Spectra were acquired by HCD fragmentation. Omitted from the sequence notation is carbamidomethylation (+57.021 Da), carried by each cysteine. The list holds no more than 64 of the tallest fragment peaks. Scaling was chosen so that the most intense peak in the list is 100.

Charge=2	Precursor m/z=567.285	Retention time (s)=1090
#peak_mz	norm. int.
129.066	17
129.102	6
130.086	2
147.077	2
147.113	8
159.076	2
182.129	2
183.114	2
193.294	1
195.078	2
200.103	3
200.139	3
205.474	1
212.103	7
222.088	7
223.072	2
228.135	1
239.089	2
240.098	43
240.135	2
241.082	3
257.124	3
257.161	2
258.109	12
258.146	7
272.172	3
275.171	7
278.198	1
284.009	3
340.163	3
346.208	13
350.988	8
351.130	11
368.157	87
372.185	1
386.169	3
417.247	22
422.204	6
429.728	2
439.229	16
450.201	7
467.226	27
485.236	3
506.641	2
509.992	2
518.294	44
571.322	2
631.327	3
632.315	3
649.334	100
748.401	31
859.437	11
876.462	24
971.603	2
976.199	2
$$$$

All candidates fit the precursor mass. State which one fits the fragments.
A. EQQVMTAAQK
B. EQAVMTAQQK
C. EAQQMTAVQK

A.

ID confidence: very high, 99%
Fragment matches: 129.102 -> y(1)-H2O, 130.086 -> y(1)-NH3, 147.113 -> y(1), 200.103 -> int(AQ), 200.139 -> int(QV-CO), 228.135 -> int(QV), 240.098 -> b(2)-H2O, 241.082 -> b(2)-NH3, 257.124 -> int(QQ), 257.161 -> y(2)-H2O, 258.109 -> b(2), 258.146 -> y(2)-NH3, 275.171 -> y(2), 346.208 -> y(3), 368.157 -> b(3)-H2O, 372.185 -> int(TAAQ), 386.169 -> b(3), 417.247 -> y(4), 429.728 -> y(8)-H2O(2+), 467.226 -> b(4)-H2O, 485.236 -> b(4), 518.294 -> y(5), 631.327 -> y(6)-H2O, 632.315 -> y(6)-NH3, 649.334 -> y(6), 748.401 -> y(7), 859.437 -> y(8)-NH3, 876.462 -> y(8)